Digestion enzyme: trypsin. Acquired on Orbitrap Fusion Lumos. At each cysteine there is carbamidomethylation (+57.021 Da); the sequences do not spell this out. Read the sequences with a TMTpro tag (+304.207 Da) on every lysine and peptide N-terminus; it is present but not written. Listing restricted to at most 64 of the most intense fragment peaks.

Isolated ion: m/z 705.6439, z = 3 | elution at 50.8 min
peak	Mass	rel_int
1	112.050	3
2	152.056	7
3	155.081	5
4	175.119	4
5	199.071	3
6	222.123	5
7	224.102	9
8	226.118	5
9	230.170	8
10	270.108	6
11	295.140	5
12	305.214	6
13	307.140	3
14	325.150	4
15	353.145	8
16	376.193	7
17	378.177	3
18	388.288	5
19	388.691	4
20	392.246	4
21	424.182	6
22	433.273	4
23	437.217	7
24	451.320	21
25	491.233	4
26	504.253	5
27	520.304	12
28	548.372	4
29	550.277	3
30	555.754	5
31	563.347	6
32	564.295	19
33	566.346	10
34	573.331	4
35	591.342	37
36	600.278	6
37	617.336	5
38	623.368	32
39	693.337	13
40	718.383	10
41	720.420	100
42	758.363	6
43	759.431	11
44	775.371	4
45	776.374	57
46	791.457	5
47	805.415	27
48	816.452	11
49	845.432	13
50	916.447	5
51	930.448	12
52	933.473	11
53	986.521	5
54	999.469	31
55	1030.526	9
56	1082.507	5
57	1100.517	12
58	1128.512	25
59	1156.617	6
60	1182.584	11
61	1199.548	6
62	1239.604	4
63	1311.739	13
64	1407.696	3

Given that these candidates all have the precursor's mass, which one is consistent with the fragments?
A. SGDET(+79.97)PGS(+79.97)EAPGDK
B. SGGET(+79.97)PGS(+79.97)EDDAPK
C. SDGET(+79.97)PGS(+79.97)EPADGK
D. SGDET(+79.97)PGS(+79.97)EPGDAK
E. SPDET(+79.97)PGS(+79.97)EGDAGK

A - SGDET(+79.97)PGS(+79.97)EAPGDK.

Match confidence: confident, 99%
Matched peaks:
  720.420 y4
  776.374 b5-H3PO4
  623.368 y3
  451.320 y1
  564.295 b3
  693.337 b4
  930.448 b7-H3PO4
  566.346 y2
  305.214 tag ion
  270.108 internal PGD
  791.457 y5
  226.118 internal APG
  392.246 b1